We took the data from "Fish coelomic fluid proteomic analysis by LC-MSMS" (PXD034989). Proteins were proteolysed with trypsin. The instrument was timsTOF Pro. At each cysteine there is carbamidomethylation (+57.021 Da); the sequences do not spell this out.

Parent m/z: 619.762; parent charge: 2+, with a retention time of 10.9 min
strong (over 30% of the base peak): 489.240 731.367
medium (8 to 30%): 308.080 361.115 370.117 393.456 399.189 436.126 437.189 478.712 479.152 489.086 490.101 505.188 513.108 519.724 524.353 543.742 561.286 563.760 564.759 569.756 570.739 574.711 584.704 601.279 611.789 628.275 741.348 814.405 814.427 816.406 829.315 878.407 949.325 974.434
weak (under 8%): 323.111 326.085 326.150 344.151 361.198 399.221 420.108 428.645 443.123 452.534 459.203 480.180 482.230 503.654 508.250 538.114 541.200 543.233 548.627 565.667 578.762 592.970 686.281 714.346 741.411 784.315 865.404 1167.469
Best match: AECM(ox)LEQADR
ID confidence: 98%
Next best: none in contention
Modified residues: oxidation on M4; Formula: C47H79N15O20S2; Theoretical neutral mass: 1237.5067 Da; Matched intensity: 36%; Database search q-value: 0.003; Neutral mass: 1237.509 Da
Assignments: y3-17 at 344.151 | b3 at 361.115 | y4 at 489.240 | y8^2 at 519.724 | b6-64 at 686.281 | y6-17 at 714.346 | y6 at 731.367 | y7-64 at 814.405 | y7 at 878.407 | y8-64 at 974.434 | y9 at 1167.469